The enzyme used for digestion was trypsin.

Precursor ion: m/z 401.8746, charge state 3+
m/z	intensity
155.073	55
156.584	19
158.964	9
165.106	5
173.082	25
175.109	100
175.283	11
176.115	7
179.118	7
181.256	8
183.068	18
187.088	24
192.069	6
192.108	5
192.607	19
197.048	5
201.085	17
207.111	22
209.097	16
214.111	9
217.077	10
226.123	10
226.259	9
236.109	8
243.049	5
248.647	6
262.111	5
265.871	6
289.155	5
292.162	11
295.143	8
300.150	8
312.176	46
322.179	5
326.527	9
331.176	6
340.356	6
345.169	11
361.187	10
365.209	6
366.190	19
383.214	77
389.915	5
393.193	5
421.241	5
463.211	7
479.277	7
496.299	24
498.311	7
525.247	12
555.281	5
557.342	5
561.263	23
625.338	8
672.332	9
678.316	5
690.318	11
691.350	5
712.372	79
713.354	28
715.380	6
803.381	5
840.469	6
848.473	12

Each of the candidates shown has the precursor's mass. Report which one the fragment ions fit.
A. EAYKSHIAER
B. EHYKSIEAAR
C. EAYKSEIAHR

C; EAYKSEIAHR. The b and y ions that match come to 4 for A, 0 for B and 8 for C.

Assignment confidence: 99%
Peak assignments:
312.176,y2
383.214,y3
192.108,y3++
496.299,y4
625.338,y5
712.372,y6
840.469,y7
201.085,b2
366.190,y3-NH3
479.277,y4-NH3
561.263,b5-H2O
690.318,b6-H2O
803.381,b7-H2O